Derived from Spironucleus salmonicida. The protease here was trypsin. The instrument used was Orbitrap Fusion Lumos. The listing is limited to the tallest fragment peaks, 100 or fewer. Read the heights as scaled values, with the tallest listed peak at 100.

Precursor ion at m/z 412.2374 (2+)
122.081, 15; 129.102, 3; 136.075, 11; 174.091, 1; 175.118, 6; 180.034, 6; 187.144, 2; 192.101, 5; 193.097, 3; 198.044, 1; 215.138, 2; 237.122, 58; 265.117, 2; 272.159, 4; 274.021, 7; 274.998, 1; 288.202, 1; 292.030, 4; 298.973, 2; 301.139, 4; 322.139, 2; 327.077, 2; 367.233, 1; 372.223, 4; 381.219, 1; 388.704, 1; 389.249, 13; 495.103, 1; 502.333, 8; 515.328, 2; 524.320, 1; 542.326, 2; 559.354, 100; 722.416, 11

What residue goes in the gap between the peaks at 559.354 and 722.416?
Here the gap is 163.062, a match for tyrosine (Y) with its residue mass of 163.063.

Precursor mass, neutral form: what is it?
Mass (neutral) 822.460 Da, computed as (m/z − 1.00728) × 2.

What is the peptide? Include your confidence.
TYGITIR - 99%

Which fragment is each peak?
y(5) at 559.35 | a(2) at 237.12 | y(3) at 389.25 | imm(Y) at 136.08 | y(6) at 722.42 | y(4) at 502.33 | y(1) at 175.12 | int. GIT at 272.16 | y(3)-NH3 at 372.22 | b(3) at 322.14 | int. IT-CO at 187.14 | b(2) at 265.12 | int. IT at 215.14 | y(5)-NH3 at 542.33 | y(2) at 288.20

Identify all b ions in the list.
b2 and b3.